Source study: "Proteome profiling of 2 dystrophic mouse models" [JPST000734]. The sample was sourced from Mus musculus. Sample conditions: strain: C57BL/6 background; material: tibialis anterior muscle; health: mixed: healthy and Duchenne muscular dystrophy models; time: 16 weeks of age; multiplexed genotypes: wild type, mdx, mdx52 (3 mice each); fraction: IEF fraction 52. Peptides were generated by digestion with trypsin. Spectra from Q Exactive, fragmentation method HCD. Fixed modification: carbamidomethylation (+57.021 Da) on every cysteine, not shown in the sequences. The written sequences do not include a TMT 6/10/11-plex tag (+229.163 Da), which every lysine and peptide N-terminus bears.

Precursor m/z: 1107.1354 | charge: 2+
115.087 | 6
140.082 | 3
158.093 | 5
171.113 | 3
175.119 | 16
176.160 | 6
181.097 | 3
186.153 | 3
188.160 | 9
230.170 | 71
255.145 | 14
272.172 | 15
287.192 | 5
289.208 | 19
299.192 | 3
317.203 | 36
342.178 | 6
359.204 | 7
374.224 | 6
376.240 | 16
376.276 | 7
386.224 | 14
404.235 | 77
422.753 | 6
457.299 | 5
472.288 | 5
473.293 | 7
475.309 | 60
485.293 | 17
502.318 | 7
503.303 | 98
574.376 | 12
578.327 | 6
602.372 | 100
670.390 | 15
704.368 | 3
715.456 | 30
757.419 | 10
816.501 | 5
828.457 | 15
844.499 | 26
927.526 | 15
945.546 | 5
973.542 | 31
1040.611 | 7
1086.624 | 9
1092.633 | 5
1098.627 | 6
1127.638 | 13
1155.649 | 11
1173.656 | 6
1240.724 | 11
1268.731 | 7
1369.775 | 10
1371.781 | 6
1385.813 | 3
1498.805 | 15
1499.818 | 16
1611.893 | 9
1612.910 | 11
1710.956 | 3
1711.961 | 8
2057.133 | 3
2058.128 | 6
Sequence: SSVVIEELSLVASPTLSPR (99%)
Modified residues: only the fixed ones
Bonds covered: 17 of 18
Source protein: Serine/threonine-protein kinase N2 (Pkn2, Q8BWW9)
Protein positions: 289-307
Taxon: Mus musculus
Measured neutral mass: 2212.256 Da
Order taken from the database: P14-T15
Marked peaks: y1+ +R (175.119), y2+ +P (272.172), y3+ +S (359.204), y4+ +L (472.288), y6+ +PT (670.390), y7+ +S (757.419), y8+ +A (828.457), y9+ +V (927.526), y10+ +L (1040.611), y11+ +S (1127.638), y12+ +L (1240.724), y13+ +E (1369.775), y14+ +E (1498.805), y15+ +I (1611.893), y16+ +V (1710.956), b1+ +S (317.203), b2+ +S (404.235), b3+ +V (503.303), b4+ +V (602.372), b5+ +I (715.456), b6+ +E (844.499), b7+ +E (973.542), b8+ +L (1086.624), b9+ +S (1173.656), b11+ +LV (1385.813), y1-NH3+ (158.093), y2-NH3+ (255.145), y3-NH3+ (342.178), b2-H2O+ (386.224), b3-H2O+ (485.293), b9-H2O+ (1155.649), b10-H2O+ (1268.731), a1+ (289.208), a2+ (376.240), a3+ (475.309), a4+ (574.376), a6+ (816.501), a7+ (945.546), p-NH3++ (1098.627), int VA (171.113), cleaved tag (230.170), y14+ 13C (1499.818)